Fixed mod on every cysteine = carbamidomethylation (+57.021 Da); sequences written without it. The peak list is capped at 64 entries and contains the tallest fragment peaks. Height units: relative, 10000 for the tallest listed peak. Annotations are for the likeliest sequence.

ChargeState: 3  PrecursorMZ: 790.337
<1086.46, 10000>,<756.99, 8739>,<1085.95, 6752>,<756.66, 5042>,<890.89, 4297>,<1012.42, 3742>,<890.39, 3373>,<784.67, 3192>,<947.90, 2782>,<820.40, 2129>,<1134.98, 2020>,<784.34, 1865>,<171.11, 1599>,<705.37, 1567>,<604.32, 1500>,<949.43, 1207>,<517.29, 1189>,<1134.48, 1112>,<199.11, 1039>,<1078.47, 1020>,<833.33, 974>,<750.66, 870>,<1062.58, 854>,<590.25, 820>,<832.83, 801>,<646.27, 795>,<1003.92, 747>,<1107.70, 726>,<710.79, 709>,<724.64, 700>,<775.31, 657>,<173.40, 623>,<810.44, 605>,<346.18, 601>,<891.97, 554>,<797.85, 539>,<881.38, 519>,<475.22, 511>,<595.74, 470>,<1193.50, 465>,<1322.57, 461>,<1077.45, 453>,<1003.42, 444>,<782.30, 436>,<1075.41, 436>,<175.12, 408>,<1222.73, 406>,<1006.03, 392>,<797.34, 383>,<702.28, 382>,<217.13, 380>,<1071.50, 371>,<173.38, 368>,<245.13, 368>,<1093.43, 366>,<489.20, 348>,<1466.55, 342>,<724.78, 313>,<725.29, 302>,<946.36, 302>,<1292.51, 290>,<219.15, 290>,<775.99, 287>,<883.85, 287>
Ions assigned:
  175.12 y1
  517.29 y4
  604.32 y5
  705.37 y6
  820.40 y7
  949.43 y8
  1078.47 y9
  1193.50 y10
  1322.57 y11
  797.34 y13++
  890.39 y14++
  947.90 y15++
  1012.42 y16++
  1085.95 y17++
  1134.48 y18++
  756.66 y18+++
  199.11 b2
  346.18 b3
  475.22 b4
  590.25 b5
  646.27 b10++
  710.79 b11++
  775.31 b12++
  832.83 b13++
  881.38 y14-H2O++
  1003.42 y16-H2O++
  1003.92 y16-NH3++
  1077.45 y17-NH3++
  702.28 b11-NH3++
  946.36 b16-H2O++
  171.11 a2
  784.34 p-H2O+++
  784.67 p-NH3+++
  217.13 internal-PF-CO
  245.13 internal-PF
  489.20 internal-PFED
  756.99 y18+++ isotope
  797.85 y13++ isotope
  833.33 b13++ isotope
  890.89 y14++ isotope
  1086.46 y17++ isotope
  1134.98 y18++ isotope
Candidate peptides:
1. TPFEDWRDEDEEDTSGWVR, near certain, 99%
Formula: C102H141N27O39
Bond coverage: 15 of 18
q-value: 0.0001
Protein match: NADH-quinone oxidoreductase subunit I (nqo9, A0A0D8FXH4)
Organism: Ferrimicrobium acidiphilum
Residues whose order the peaks leave open: R7-D8, G16-V18

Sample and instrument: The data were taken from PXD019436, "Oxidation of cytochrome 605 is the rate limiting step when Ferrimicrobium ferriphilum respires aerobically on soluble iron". The sample originates from Ferrimicrobium acidiphilum DSM 19497. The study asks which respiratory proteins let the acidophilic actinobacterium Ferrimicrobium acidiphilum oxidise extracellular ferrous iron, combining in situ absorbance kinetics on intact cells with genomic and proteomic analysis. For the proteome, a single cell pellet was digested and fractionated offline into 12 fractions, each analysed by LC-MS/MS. Conditions of this sample: run type: fraction series; strain: DSM 19497; material: cells; fraction: basic reverse phase fraction 05. Digest: trypsin. Setup: Orbitrap Fusion, HCD.